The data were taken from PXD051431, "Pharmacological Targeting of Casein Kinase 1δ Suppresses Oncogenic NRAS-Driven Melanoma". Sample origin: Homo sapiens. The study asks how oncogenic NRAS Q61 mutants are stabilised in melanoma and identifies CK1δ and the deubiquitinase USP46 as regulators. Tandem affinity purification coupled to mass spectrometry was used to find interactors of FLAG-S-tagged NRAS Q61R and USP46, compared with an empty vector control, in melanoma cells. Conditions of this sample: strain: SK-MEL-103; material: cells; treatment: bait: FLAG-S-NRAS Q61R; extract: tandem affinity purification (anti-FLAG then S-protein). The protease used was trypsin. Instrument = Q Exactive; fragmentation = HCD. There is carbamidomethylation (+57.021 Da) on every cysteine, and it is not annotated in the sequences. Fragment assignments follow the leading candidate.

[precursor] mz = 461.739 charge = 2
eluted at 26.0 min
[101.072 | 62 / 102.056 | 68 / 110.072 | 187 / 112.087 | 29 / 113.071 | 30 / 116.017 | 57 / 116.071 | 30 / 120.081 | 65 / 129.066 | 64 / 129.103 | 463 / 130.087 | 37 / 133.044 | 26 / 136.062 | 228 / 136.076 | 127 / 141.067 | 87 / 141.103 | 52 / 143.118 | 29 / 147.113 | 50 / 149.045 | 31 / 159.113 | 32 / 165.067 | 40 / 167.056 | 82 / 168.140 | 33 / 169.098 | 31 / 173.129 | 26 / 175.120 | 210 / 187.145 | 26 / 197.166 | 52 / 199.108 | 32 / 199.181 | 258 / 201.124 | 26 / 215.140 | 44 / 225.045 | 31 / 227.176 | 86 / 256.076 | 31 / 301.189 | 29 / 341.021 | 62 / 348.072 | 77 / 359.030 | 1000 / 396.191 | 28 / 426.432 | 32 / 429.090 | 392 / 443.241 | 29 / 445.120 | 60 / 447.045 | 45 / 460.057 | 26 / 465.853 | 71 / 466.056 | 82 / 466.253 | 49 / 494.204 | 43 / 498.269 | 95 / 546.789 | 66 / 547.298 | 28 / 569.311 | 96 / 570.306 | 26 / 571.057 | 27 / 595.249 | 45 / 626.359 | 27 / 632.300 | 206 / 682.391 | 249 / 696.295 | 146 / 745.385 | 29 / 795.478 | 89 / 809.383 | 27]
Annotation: {"y1 +R": 175.120, "y4 +M[Oxidation]GD": 494.204, "y5 +T": 595.249, "y6 +T": 696.295, "y7 +L": 809.383, "b2 +LL": 227.176, "y6-64": 632.300, "y7-64": 745.385, "y7-18(2+)": 396.191, "a2": 199.181, "imm R-17": 112.087}
ID: LLTTM[Oxidation]GDR - 85%
Modified residues: oxidation on M5
Monoisotopic mass: 921.4590 Da
Intensity explained: 19%
Bond coverage: 5 of 7
Measured neutral mass: 921.463 Da
Residues whose order the peaks leave open: M5-D7